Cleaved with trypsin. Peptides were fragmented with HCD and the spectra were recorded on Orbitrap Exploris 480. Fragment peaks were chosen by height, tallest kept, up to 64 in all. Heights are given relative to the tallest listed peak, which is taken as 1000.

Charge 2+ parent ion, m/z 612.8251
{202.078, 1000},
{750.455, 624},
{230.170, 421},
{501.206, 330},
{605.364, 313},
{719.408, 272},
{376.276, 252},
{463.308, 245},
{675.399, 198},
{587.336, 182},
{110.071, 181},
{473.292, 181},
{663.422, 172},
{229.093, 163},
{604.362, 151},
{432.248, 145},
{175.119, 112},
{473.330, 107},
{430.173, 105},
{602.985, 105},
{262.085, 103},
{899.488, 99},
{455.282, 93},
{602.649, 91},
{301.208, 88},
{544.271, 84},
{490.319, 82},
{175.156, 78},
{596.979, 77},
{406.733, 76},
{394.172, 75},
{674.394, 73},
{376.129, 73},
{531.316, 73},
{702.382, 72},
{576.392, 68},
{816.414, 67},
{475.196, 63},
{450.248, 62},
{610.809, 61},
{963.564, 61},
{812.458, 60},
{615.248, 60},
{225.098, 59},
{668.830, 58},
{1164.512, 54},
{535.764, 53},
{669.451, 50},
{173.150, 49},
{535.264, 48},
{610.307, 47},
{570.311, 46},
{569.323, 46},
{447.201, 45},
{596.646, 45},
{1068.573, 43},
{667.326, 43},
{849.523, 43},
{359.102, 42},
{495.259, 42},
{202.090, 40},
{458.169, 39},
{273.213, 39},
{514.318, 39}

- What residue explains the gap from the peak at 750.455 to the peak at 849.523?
  The step is 99.068; valine (V) has residue mass 99.068 and matches it.

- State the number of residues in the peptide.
  Its length is 10 residues.

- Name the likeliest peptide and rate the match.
  GGM[+15.9949]NVSSLSK[+229.1629]
Posterior probability: 0.99
Runners-up: n/a

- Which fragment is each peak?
  376.276  y1
463.308  y2
576.392  y3
663.422  y4
750.455  y5
849.523  y6
963.564  y7
262.085  b3
376.129  b4
475.196  b5
359.102  b4-NH3
458.169  b5-NH3
447.201  a5
230.170  whole tag

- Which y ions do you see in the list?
  y1, y2, y3, y4, y5, y6 and y7.

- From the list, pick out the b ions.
  b3, b4 and b5.

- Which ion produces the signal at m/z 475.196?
  The identity of the m/z 475.196 peak is b5: the first 5 residues (GGMNV), charge 1+.

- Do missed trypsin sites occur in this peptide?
  Zero missed sites.